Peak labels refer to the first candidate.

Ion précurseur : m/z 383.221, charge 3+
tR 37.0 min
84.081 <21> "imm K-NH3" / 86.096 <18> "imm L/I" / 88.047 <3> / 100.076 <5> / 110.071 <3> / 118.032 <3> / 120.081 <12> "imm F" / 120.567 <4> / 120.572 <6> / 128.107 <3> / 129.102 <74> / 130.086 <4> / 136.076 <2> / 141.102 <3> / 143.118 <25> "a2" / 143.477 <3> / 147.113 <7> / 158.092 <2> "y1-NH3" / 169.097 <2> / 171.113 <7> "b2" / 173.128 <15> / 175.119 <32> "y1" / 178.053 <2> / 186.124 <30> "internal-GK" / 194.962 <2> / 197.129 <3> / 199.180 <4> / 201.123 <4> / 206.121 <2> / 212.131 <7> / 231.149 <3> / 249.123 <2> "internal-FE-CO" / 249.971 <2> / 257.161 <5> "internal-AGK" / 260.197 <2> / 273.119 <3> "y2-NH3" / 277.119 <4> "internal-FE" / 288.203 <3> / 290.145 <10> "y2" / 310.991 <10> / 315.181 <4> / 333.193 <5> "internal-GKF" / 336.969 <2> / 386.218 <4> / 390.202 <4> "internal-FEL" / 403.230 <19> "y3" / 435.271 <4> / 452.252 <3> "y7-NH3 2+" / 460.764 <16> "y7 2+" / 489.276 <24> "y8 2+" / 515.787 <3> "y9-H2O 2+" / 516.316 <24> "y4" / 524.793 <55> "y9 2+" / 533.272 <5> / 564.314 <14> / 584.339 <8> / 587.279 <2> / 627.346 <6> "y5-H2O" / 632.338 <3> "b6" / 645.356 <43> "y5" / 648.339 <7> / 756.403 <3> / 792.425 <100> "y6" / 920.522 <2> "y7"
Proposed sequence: VAGKFELLDR (firm)
Monoisotopic mass: 1146.6397 Da | Share of listed intensity explained: 67% | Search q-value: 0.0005 | Residues the ladder does not order: none

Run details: Proteins were digested with trypsin. Spectrometer: Orbitrap Ascend.